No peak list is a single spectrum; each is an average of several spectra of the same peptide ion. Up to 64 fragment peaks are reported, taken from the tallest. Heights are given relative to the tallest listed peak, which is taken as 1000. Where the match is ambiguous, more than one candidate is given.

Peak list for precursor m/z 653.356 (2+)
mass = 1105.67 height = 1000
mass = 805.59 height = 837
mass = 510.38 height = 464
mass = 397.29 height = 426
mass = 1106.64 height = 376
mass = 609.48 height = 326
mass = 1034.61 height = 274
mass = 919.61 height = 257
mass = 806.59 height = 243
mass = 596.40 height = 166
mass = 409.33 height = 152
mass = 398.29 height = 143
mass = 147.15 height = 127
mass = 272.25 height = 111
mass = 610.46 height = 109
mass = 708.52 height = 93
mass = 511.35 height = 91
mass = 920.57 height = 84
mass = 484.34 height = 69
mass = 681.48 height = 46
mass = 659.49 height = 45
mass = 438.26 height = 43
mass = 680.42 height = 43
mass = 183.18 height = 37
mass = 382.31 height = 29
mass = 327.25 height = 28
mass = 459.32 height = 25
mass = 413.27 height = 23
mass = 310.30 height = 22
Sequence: TVADNPVVIYSK
Confidence in the match: 99%
Molecular formula: C59H96N14O19
Bond coverage: 9 of 11
Peak labels:
147.15,y1
183.18,b2-H2O
272.25,b3
397.29,y3
398.29,y3 M+1
484.34,b5-NH3
510.38,y4
511.35,y4 M+1
609.48,y5
610.46,y5 M+1
680.42,b7-NH3
708.52,y6
805.59,y7
806.59,y7 M+1
919.61,y8
920.57,y8 M+1
1034.61,y9
1105.67,y10
1106.64,y10 M+1

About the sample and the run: Sampled organism(s): Zea mays. Fragmentation by HCD. Fragment masses are of low resolution, good to about 0.5 m/z.